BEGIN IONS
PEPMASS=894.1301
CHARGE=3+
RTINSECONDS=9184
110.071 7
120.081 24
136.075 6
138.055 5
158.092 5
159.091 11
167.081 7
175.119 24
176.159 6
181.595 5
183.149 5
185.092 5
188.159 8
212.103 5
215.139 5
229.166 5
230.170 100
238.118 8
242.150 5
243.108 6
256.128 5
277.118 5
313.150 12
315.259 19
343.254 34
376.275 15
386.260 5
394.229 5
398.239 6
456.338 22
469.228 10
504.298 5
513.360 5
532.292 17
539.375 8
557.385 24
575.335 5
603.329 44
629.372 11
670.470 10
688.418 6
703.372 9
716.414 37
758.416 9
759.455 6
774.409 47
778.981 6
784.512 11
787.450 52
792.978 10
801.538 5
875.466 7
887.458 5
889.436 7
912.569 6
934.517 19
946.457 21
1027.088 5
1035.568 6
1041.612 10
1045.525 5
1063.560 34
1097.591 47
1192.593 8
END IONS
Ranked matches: {"[TMT6plex]-SSQALAFEPSAGIFVGN[Deamidated]AGATGLER": 0.99}
Formula: C115[13C]4H187N30[15N]O39
Calculated monoisotopic mass: 2679.3707 Da
Precursor error: -0.8 ppm
Backbone bonds with an ion: 13 of 24
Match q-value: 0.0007
Measured neutral mass: 2679.368 Da
Order taken from the database: S1-Q3, P9-I13, G19-E24
Peak identities:
175.119: y1+
703.372: y7+
774.409: y8+
889.436: y9+
946.457: y10+
1045.525: y11+
1192.593: y12+
532.292: b3+
603.329: b4+
716.414: b5+
787.450: b6+
934.517: b7+
1063.560: b8+
158.092: y1-NH3+
504.298: a3+
575.335: a4+
688.418: a5+
759.455: a6+
1035.568: a8+
167.081: internal PS-H2O
185.092: internal PS
238.118: internal PSA-H2O
242.150: internal AGI
256.128: internal PSA
277.118: internal FE
313.150: internal PSAG
120.081: immonium F
230.170: cleaved tag

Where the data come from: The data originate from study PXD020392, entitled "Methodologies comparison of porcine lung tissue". Sample: Sus scrofa domesticus. Sample conditions: material: lung tissue; tmt mix: control and hydrogen sulfide inhalation lung samples; fraction: fraction 4. Protein digestion was performed with trypsin. Fragment spectra were generated by HCD and measured on Orbitrap Fusion Lumos.